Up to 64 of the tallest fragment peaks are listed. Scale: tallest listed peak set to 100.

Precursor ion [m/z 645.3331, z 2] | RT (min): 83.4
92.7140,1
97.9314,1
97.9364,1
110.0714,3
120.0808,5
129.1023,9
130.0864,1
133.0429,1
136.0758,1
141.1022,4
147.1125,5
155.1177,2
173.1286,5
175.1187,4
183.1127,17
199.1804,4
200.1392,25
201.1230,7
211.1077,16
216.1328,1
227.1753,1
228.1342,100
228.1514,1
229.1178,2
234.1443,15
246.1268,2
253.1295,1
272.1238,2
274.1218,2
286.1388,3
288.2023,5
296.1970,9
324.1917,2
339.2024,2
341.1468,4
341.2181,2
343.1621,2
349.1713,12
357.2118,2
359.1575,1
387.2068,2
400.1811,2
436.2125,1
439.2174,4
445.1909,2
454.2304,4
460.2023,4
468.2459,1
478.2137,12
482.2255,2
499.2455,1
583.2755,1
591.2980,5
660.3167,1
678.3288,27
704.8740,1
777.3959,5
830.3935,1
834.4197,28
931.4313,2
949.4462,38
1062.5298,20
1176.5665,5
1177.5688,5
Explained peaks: y(1)+ +K 147.1125, y(2)+ +S 234.1443, y(3)+ +D 349.1713, y(4)+ +E 478.2137, y(5)+ +I 591.2980, y(6)+ +S 678.3288, y(7)+ +V 777.3959, y(8)+ +G 834.4197, y(9)+ +D 949.4462, y(10)+ +I 1062.5298, y(11)+ +N 1176.5665, b(2)+ +IN 228.1342, b(3)+ +I 341.2181, y(1)-H2O+ 129.1023, y(1)-NH3+ 130.0864, y(2)-H2O+ 216.1328, y(4)-H2O+ 460.2023, y(6)-H2O+ 660.3167, y(9)-H2O+ 931.4313, b(2)-NH3+ 211.1077, b(3)-NH3+ 324.1917, b(4)-NH3+ 439.2174, a(2)+ 200.1392, int. SI-CO 173.1286, int. SI-H2O 183.1127, int. SI 201.1230, int. ID 229.1178, int. DGV 272.1238, int. IDG 286.1388, int. NID 343.1621, int. GVSI 357.2118, int. DGVS 359.1575, int. NIDG 400.1811, int. SIED 445.1909, y(11)+ M+1 1177.5688
Possible sequences:
  INIDGVSIEDSK [secure, 99%]
Formula: C54H92N14O22; Theoretical neutral mass: 1288.6511 Da; Intensity explained: 85%; Cleavages seen: 11 of 11; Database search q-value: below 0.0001; Protein match: PID domain-containing protein (NEMVEDRAFT_v1g80887, A7RG70); Protein positions: 48-59; Taxon: Nematostella vectensis; Observed mass: 1288.652 Da; Order not fixed by the main ion series: none

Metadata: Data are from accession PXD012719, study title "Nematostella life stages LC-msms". organism=Nematostella vectensis. The digesting enzyme was trypsin. MS instrument: Q Exactive | fragmentation: HCD.